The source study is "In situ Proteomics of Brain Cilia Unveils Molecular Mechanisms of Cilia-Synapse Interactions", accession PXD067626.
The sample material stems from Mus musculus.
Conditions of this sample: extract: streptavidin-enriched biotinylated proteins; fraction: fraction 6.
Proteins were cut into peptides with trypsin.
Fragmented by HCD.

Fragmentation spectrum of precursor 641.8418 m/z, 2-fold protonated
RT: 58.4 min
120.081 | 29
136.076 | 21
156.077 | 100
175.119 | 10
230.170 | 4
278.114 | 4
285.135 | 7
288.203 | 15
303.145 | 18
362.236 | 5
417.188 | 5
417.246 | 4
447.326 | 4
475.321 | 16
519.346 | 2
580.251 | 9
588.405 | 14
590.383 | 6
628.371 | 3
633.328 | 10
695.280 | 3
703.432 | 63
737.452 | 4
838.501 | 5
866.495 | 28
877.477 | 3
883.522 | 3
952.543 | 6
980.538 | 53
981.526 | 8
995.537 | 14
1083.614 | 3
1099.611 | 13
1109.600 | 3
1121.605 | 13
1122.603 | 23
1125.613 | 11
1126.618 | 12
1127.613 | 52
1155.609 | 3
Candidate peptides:
* [TMTpro]-GLIDYNFH, probability 0.99
Mods: a TMTpro tag on the N-terminus
Elemental formula: C54[13C]7H88N12[15N]2O16
Calculated mass: 1281.6678 Da
Precursor error: +1.0 ppm
Intensity explained: 77%
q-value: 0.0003
Neutral mass: 1281.669 Da
Peak assignments:
156.077: y1
703.432: b4
980.538: b6
1127.613: b7
120.081: imm(F)
866.495: b5
136.076: imm(Y)
303.145: y2
475.321: b2
588.405: b3
1099.611: a7
633.328: prec-NH3²⁺
580.251: y4
285.135: y2-H2O
952.543: a6
362.236: b1
838.501: a5
417.188: y3
278.114: YN internal
447.326: a2
695.280: y5
1109.600: b7-H2O